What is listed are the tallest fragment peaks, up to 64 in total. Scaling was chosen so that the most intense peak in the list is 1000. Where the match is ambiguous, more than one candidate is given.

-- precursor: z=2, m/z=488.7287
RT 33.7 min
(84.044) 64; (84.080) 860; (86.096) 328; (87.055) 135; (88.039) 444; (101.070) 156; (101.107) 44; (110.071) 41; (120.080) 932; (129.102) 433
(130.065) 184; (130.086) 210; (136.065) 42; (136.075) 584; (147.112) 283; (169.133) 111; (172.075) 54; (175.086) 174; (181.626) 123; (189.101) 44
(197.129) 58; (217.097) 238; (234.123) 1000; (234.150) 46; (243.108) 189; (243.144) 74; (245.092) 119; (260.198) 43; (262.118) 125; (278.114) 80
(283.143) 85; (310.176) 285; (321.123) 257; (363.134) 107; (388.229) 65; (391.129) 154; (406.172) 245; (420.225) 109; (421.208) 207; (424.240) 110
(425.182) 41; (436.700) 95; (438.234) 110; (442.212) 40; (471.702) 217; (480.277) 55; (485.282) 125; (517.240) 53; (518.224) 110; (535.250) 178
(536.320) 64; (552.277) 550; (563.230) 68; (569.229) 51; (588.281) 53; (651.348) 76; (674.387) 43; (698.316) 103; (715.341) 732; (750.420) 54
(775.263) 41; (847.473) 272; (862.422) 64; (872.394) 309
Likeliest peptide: NFYNQYK 99%
Modifications: none
Molecular formula: C46H61N11O13
Theoretical neutral mass: 975.4450 Da
Share of listed intensity explained: 63%
Measured neutral mass: 975.443 Da
Cleavage: one end was not made by the enzyme
Peak labels: imm Q-NH3 84.044, imm K-NH3 84.080, a1+ 87.055, imm Q 101.070, imm K 101.107, imm F 120.080, y1-H2O+ 129.102, y1-NH3+ 130.086, imm Y 136.075, y1+ 147.112, a2+ 234.123, int(NQ) 243.108, b2-NH3+ 245.092, b2+ 262.118, int(YN) 278.114, y2+ 310.176, int(YNQ) 406.172, y3-H2O+ 420.225, y3-NH3+ 421.208, b3+ 425.182, y3+ 438.234, y4-NH3+ 535.250, y4+ 552.277, y5-NH3+ 698.316, y5+ 715.341

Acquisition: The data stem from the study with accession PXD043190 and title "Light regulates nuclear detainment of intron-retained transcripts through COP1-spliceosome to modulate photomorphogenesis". Source species: Arabidopsis thaliana. Sample details: genotype: DCS2 overexpression (YFP tag); treatment: immunoprecipitation bait DCS2 (YFP tag). The digest was prepared with trypsin. Data were collected with HCD fragmentation on Orbitrap Fusion.